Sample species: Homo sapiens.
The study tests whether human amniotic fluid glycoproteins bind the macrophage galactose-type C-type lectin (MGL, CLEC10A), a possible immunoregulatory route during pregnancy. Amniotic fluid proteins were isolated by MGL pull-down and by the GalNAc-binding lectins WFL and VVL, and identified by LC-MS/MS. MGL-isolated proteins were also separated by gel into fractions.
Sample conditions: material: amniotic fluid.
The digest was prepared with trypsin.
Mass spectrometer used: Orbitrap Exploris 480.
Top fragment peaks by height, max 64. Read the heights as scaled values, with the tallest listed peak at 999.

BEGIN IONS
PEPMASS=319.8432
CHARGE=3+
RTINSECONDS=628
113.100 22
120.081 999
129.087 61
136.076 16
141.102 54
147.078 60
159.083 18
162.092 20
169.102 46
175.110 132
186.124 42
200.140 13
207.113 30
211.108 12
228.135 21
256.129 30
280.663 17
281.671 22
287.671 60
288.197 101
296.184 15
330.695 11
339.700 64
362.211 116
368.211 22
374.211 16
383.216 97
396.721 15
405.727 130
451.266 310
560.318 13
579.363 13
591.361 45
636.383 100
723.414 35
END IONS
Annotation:
m/z 120.081: immonium F
m/z 136.076: immonium Y
m/z 207.113: a(2)
m/z 362.211: y(5) 2+
m/z 396.721: y(6)-H2O 2+
m/z 405.727: y(6) 2+
m/z 451.266: y(3)
m/z 636.383: y(4)
m/z 723.414: y(5)
Top candidate: FSSK[Carbamidomethyl]YLR, moderate
Measured neutral mass: 956.508 Da